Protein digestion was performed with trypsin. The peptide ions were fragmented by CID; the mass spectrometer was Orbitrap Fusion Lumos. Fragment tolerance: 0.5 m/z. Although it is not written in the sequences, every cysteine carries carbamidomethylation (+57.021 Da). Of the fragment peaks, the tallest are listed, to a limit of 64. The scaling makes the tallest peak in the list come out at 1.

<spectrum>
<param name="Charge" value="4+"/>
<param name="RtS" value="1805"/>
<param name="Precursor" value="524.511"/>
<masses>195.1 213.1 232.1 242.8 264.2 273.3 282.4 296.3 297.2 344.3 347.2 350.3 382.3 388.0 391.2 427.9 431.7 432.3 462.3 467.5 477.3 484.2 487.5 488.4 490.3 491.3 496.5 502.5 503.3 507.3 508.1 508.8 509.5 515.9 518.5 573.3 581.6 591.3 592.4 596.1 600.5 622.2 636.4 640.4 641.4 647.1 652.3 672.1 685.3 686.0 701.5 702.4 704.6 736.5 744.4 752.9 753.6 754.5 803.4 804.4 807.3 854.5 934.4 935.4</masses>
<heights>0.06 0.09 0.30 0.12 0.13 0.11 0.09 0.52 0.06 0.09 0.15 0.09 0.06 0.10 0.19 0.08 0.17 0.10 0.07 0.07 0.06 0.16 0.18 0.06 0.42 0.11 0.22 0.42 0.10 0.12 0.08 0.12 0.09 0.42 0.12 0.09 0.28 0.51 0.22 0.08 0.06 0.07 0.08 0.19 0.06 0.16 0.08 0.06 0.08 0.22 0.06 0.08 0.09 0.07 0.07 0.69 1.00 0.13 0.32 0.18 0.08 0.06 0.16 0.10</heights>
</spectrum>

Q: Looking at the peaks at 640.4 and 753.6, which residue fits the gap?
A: Here the gap is 113.2, a match for leucine or isoleucine (L/I) with its residue mass of 113.1.

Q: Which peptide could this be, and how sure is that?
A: RSM(ox)VTPDMIGHTIGVHDGR (very high)

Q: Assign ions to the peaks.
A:
232.1 y2
242.8 y4^2+
296.3 b5^2+
347.2 y3
391.2 b3
427.9 y8^2+
462.3 a4
484.2 y4
490.3 b4
491.3 b4 M+1
496.5 y9^2+
502.5 y14^3+
573.3 b5-18
581.6 y11^2+
591.3 b5
592.4 b5 M+1
640.4 y6
641.4 y6 M+1
647.1 y12^2+ or y18^3+
672.1 b12^2+
704.6 y13^2+
736.5 y7-17
752.9 y14^2+
753.6 y7
754.5 y7 M+1
803.4 b7 or y15^2+
854.5 y8
934.4 b8
935.4 b8 M+1

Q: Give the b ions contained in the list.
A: b3, b4, b5, b8 and b12.

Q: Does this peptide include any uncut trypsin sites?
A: The missed-cleavage count is 1, with no cut after R1.